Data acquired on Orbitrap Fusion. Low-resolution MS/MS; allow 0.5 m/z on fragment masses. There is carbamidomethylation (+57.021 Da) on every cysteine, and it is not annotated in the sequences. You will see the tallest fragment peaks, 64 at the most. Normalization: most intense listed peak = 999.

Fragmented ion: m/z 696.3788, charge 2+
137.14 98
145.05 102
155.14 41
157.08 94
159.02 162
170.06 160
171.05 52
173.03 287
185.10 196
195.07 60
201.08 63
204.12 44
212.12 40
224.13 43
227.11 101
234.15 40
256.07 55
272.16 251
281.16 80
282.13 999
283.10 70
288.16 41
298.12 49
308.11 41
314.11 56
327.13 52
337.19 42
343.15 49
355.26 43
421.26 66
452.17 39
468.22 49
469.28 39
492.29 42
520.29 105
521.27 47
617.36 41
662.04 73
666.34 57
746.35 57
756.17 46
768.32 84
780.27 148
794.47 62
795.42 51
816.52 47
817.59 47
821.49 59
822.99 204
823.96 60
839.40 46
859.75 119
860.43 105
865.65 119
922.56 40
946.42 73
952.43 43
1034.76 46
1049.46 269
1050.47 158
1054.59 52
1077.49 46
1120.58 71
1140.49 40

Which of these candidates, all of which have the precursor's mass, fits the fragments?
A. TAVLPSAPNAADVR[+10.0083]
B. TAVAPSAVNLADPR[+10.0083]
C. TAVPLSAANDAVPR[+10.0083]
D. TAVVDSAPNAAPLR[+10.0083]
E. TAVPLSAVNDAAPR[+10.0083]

Choice B, TAVAPSAVNLADPR[+10.0083]. Matched b and y ions per candidate: 6 for A, 11 for B, 7 for C, 5 for D and 6 for E.

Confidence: very high, 99%
Marked peaks:
145.05	a2
155.14	b2-H2O
173.03	b2
185.10	y1
272.16	b3
282.13	y2
343.15	b4
468.22	y4
865.65	y8
952.43	y9
1049.46	y10
1050.47	y10+i
1120.58	y11